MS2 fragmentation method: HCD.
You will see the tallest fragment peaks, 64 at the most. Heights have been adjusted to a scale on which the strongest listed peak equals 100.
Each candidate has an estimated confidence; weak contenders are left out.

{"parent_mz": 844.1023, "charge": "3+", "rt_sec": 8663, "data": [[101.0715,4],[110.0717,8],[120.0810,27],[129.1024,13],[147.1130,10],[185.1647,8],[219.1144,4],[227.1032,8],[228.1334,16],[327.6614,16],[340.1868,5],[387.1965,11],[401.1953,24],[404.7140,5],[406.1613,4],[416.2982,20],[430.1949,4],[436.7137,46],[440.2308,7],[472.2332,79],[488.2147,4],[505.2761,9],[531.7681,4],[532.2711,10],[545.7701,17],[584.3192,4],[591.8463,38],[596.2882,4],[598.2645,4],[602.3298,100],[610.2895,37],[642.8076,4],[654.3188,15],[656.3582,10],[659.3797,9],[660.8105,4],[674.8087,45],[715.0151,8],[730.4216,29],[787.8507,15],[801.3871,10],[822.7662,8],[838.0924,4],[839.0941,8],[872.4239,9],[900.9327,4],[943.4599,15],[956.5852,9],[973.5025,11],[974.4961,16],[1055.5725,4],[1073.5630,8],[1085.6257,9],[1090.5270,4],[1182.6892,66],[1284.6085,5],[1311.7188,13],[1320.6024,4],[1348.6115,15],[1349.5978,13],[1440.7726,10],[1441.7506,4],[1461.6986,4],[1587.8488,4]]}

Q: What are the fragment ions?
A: immonium Q = 101.0715; immonium H = 110.0717; immonium F = 120.0810; y1-H2O = 129.1024; y1 = 147.1130; a2 = 219.1144; EP internal = 227.1032; b6^2+ = 327.6614; PEL internal = 340.1868; b7^2+ = 401.1953; FEE internal = 406.1613; y3 = 416.2982; b8^2+ = 436.7137; b9^2+ = 472.2332; b10^2+ = 545.7701; y10^2+ = 591.8463; b11^2+ = 610.2895; b6 = 654.3188; y11^2+ = 656.3582; y5 = 659.3797; b12^2+ = 674.8087; y6 = 730.4216; b14^2+ = 787.8507; b7 = 801.3871; p-CH4SO^3+ = 822.7662; p-H2O^3+ = 838.0924; b8 = 872.4239; b16^2+ = 900.9327; b9 = 943.4599; y8 = 956.5852; y9 = 1085.6257; b10 = 1090.5270; y10 = 1182.6892; b12-CH4SO = 1284.6085; y11 = 1311.7188; b12 = 1348.6115; y12 = 1440.7726; y13 = 1587.8488

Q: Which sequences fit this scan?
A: M[Oxidation]VRGGHFAAFEEPELLAQDIRK (very strong)

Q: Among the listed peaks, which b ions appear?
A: b6, b7, b8, b9, b10, b11, b12, b14 and b16.